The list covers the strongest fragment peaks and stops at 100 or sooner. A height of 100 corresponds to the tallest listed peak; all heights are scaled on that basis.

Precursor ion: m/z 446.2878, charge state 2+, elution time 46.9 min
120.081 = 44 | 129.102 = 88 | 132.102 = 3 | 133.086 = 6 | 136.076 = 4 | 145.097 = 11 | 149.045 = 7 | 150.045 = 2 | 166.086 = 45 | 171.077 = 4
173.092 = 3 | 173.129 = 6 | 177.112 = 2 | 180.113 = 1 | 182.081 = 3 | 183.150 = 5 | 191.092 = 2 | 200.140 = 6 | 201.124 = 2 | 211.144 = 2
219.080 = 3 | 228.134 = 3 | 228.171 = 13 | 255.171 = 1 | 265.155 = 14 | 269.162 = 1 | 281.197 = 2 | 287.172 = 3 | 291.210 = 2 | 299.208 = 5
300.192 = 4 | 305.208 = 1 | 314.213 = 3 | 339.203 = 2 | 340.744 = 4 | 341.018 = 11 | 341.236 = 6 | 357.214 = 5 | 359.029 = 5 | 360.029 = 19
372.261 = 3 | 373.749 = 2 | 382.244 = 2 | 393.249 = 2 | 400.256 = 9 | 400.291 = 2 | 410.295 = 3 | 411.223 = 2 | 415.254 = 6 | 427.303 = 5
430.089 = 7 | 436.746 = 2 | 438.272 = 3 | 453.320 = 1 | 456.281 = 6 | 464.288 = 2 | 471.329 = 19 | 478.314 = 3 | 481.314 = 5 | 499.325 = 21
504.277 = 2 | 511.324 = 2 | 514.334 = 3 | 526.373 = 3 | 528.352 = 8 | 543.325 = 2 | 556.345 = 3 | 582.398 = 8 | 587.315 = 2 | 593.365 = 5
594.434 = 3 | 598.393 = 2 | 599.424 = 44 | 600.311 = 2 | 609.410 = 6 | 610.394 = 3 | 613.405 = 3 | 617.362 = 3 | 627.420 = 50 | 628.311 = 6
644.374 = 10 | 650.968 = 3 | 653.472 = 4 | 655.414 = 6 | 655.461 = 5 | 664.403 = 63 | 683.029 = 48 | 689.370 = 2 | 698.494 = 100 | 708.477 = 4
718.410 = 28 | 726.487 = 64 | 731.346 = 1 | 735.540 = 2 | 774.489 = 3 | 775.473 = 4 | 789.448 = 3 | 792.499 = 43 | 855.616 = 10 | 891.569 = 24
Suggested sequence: VKAKSIVF, very strong
Modified residues: none | Elemental formula: C43H74N10O10 | Monoisotopic mass: 890.5589 Da | Precursor mass error: +2.4 ppm | Matched intensity: 54% | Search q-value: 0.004 | Protein's organism: Homo sapiens | Order not shown by the fragments: none
What each peak is: a7 at 698.49; b7 at 726.49; y6 at 664.40; b6 at 627.42; y1 at 166.09; a6 at 599.42; imm. F at 120.08; y7 at 792.50; parent at 891.57; y2 at 265.16; b2 at 228.17; internal AKSI at 400.26; b6-H2O at 609.41; b4 at 427.30; b3 at 299.21; y5 at 593.37; internal SIV at 300.19; y7-NH3 at 775.47; b7-H2O at 708.48; b6++ at 314.21; b5 at 514.33; internal AKS at 287.17; y7-H2O at 774.49; b6-NH3 at 610.39; b3-H2O at 281.20; b2-NH3 at 211.14; b6-H2O++ at 305.21; internal AKS-H2O at 269.16

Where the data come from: The biological source of the sample is Homo sapiens. Sample details: material: primary tumor tissue (colon); clinical group: colorectal adenocarcinoma; extract: HLA class I peptides (W6/32 immunoprecipitation). Note that the peptides were measured with no protease digestion. Spectrometer: Orbitrap Ascend.